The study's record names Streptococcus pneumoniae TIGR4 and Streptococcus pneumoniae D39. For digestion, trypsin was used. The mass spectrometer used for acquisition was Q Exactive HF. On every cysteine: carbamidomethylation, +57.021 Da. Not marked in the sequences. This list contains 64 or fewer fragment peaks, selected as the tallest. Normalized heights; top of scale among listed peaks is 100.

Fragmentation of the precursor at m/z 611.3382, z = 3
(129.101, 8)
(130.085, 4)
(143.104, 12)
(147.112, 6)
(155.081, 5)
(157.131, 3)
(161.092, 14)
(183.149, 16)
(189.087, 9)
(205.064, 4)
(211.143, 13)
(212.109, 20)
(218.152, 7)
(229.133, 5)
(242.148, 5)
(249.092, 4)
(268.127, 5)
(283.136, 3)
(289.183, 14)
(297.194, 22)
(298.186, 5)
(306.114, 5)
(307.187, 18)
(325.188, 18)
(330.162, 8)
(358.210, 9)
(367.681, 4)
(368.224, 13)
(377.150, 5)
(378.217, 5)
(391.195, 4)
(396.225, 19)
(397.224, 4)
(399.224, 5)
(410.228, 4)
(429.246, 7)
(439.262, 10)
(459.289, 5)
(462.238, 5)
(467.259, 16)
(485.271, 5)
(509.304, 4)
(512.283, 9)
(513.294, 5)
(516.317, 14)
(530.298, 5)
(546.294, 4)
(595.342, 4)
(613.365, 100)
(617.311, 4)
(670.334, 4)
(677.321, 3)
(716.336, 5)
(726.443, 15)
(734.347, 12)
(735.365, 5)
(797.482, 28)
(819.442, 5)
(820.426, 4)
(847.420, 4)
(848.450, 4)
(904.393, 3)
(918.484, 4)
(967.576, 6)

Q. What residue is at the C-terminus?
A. K = lysine.

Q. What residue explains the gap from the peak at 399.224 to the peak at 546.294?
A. The difference is 147.070, which corresponds to phenylalanine (F), residue mass 147.068.

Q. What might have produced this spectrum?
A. TSPLFATM[+15.9949]GIALPGGIAAK (0.99)

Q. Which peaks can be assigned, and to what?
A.
129.10 y1-H2O
130.09 y1-NH3
147.11 y1
155.08 internal-PG
161.09 a2
183.15 internal-PL-CO
189.09 b2
205.06 internal-M[+15.9949]G
211.14 internal-PL
218.15 y2
242.15 internal-GIA
249.09 internal-TM[+15.9949]
268.13 b3-H2O
289.18 y3
307.19 y7 2+
325.19 internal-LPGG
358.21 internal-PLF
377.15 internal-ATM[+15.9949]G
396.23 internal-PGGIA
399.22 b4
429.25 internal-PLFA
459.29 y5
467.26 internal-PGGIAA
516.32 y6
530.30 internal-PLFAT
546.29 b5
613.37 y7
726.44 y8
797.48 y9
967.58 y11